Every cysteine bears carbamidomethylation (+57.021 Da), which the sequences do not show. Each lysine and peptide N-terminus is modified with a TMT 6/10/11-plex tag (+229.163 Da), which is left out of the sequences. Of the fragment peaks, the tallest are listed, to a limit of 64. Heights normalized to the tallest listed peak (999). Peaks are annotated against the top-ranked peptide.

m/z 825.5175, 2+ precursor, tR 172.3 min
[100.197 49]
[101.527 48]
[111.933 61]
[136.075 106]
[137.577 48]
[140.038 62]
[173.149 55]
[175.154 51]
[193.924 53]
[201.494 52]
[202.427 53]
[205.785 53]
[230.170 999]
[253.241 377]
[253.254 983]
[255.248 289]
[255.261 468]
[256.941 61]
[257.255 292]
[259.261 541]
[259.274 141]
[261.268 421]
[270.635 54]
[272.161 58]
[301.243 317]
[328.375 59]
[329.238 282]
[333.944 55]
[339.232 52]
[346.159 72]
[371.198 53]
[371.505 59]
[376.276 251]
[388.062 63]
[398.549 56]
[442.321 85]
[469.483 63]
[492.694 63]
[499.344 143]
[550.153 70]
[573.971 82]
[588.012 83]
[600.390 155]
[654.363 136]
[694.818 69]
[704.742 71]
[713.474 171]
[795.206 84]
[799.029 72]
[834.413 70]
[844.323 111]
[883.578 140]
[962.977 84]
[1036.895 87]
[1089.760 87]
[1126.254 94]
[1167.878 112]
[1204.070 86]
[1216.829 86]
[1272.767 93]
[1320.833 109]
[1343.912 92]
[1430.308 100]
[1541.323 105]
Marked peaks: 376.276 y1+; 654.363 y3+; 329.238 b1+; 442.321 b2+; 499.344 b3+; 600.390 b4+; 713.474 b5+; 883.578 b7+; 301.243 a1+; 136.075 Imm-Y; 230.170 tag ion
Candidate: VIGTLLGIYDK [near certain]
Formula: C72[13C]8H134N14[15N]2O20; Intensity explained: 29%; Cleavages seen: 8 of 10; Stretches of unproven order: L6-G7, Y9-D10

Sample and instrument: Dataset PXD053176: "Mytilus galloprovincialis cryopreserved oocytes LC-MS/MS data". Sample from Mytilus galloprovincialis. Sample details: material: oocytes; multiplexed conditions: seawater control, DMSO 1.5 M, ethylene glycol 1.5 M, each cryoprotectant with flash freezing or monitored slow freezing; fraction: 7. Proteolysis: trypsin. Run on LTQ Orbitrap Elite.